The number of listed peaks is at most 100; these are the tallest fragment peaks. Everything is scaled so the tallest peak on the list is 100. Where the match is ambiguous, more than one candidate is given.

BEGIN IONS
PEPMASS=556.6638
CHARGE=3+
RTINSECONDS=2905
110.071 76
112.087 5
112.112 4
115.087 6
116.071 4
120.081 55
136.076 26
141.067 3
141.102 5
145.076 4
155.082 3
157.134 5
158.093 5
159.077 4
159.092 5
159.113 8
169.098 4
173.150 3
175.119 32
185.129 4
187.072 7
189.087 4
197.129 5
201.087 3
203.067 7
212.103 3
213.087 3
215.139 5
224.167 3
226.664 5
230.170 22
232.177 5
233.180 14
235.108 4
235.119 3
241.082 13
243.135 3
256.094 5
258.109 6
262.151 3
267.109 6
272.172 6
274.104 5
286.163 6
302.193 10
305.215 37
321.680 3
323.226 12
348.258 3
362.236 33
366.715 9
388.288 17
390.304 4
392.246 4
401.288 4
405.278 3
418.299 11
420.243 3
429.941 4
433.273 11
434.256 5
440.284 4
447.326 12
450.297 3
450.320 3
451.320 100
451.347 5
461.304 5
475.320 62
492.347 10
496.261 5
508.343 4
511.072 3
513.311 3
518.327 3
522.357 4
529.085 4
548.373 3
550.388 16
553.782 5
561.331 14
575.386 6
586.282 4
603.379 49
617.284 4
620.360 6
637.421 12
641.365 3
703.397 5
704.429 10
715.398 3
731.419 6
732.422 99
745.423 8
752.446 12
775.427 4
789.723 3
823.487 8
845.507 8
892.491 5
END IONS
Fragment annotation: 451.320 [y1], 550.388 [y2], 637.421 [y3], 752.446 [y4], 823.487 [y5], 362.236 [b1], 475.320 [b2], 603.379 [b3], 732.422 [b4], 845.507 [b5], 715.398 [b4-NH3], 447.326 [a2], 575.386 [a3], 704.429 [a4], 256.094 [internal-ADS-H2O], 274.104 [internal-ADS], 305.215 [whole tag]
Proposed peptides:
#1 [+304.2071]-GIQEIADSVK[+304.2071] (prob. 99%)
Formula: C61[13C]14H128N14[15N]4O23
Theoretical neutral mass: 1666.9751 Da
Intensity explained: 43%
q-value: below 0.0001
From protein: Pyruvate dehydrogenase protein X component, mitochondrial (PDHX, O00330)
Observed mass: 1666.970 Da
Order not shown by the fragments: none

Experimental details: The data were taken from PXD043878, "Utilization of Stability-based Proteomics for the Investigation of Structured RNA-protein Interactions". This one is from Homo sapiens. Conditions of this sample: strain: LNCaP; material: nuclear lysate. The digestion used trypsin. Which instrument and fragmentation? Orbitrap Exploris 480 and HCD.